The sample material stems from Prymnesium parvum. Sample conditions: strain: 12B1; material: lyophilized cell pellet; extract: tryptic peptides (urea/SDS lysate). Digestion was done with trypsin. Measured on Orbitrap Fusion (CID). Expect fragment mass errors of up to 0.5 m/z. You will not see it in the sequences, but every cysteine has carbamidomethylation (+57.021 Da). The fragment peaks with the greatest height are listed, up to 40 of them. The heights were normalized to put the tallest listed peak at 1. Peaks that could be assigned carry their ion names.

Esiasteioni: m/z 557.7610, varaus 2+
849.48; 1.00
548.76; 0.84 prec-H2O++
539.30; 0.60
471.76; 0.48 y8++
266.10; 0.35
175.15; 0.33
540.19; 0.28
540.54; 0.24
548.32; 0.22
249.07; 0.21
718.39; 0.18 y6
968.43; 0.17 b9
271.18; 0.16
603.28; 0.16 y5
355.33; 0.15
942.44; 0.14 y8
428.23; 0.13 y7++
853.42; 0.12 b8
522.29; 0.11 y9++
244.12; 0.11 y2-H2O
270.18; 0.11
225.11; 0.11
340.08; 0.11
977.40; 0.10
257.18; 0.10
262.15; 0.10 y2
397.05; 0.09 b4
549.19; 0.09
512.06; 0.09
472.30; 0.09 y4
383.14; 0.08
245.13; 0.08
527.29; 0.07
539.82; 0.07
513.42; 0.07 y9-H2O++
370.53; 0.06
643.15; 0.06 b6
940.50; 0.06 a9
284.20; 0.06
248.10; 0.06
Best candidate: ATSHDMPIDK (0.99)
Modifications: none | Molecular formula: C46H75N13O17S | Calculated monoisotopic mass: 1113.5125 Da | Matched intensity: 38% | Order not shown by the fragments: P7-I8